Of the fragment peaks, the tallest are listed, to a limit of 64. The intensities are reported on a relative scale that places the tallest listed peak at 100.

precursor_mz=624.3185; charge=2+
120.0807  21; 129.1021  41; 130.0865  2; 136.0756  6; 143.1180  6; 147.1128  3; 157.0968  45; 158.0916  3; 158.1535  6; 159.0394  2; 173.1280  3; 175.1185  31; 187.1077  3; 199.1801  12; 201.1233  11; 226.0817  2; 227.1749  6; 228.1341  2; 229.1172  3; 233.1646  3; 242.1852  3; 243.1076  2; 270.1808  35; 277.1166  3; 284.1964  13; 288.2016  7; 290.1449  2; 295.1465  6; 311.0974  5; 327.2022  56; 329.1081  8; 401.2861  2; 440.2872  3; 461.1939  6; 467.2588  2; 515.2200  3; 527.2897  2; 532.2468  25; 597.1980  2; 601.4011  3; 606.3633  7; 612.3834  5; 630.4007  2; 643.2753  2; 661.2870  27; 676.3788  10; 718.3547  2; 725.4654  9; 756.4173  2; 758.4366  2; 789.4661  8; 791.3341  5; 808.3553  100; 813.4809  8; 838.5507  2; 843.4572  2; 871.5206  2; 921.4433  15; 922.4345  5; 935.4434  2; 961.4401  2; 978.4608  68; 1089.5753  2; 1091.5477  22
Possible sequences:
#1 [+43.0058]-LLGIFENQDR: 99%
Modified residues: carbamylation on the N-terminus | Formula: C54H86N16O18 | Precursor error: -6.5 ppm | Cleavages seen: 8 of 9 | Observed mass: 1246.622 Da | Order not fixed by the main ion series: N7-Q8
Explained peaks:
120.0807  21 = imm F; 129.1021  41 = a1; 130.0865  2 = unassigned; 136.0756  6 = unassigned; 143.1180  6 = unassigned; 147.1128  3 = unassigned; 157.0968  45 = b1; 158.0916  3 = y1-17; 158.1535  6 = unassigned; 159.0394  2 = unassigned; 173.1280  3 = unassigned; 175.1185  31 = y1; 187.1077  3 = unassigned; 199.1801  12 = unassigned; 201.1233  11 = unassigned; 226.0817  2 = unassigned; 227.1749  6 = unassigned; 228.1341  2 = unassigned; 229.1172  3 = unassigned; 233.1646  3 = unassigned; 242.1852  3 = a2; 243.1076  2 = int. NQ; 270.1808  35 = b2; 277.1166  3 = int. FE; 284.1964  13 = int. LGI; 288.2016  7 = unassigned; 290.1449  2 = y2; 295.1465  6 = unassigned; 311.0974  5 = unassigned; 327.2022  56 = b3; 329.1081  8 = unassigned; 401.2861  2 = unassigned; 440.2872  3 = b4; 461.1939  6 = unassigned; 467.2588  2 = unassigned; 515.2200  3 = y4-17; 527.2897  2 = unassigned; 532.2468  25 = y4; 597.1980  2 = unassigned; 601.4011  3 = unassigned; 606.3633  7 = unassigned; 612.3834  5 = unassigned; 630.4007  2 = unassigned; 643.2753  2 = y5-18; 661.2870  27 = y5; 676.3788  10 = unassigned; 718.3547  2 = unassigned; 725.4654  9 = unassigned; 756.4173  2 = unassigned; 758.4366  2 = unassigned; 789.4661  8 = unassigned; 791.3341  5 = y6-17; 808.3553  100 = y6; 813.4809  8 = unassigned; 838.5507  2 = unassigned; 843.4572  2 = unassigned; 871.5206  2 = unassigned; 921.4433  15 = y7; 922.4345  5 = unassigned; 935.4434  2 = unassigned; 961.4401  2 = y8-17; 978.4608  68 = y8; 1089.5753  2 = unassigned; 1091.5477  22 = y9

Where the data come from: Source organism: Homo sapiens. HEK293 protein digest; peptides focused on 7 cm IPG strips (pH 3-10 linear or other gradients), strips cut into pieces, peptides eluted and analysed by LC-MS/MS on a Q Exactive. Conditions of this sample: run type: fraction series; strain: HEK293; material: cells; dose: 250 µg peptide; fraction: 01. Digestion: trypsin. The experiment used HCD for fragmentation.